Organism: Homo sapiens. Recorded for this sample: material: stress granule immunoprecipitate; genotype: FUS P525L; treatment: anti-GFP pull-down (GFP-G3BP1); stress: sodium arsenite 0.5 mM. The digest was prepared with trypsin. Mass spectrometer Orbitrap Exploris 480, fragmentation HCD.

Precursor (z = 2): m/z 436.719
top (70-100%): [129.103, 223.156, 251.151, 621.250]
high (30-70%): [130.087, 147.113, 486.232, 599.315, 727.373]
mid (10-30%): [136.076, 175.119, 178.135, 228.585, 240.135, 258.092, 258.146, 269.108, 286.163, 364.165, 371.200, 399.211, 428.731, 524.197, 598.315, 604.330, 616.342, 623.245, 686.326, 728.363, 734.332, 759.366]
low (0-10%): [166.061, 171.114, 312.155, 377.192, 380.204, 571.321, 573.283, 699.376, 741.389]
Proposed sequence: MHELQSK
ID confidence: 85%
Other possibilities: something unlisted (15%)
Modifications: none | Molecular formula: C36H61N11O12S | Monoisotopic mass: 871.4222 Da | Bonds covered: 3 of 6 | Order not fixed by the main ion series: E3-S6
Fragment matches: y1-H2O 129.10, y1 147.11, y1-NH3 130.09, y6++ 371.20, y5 604.33, b2 269.11, y6 741.39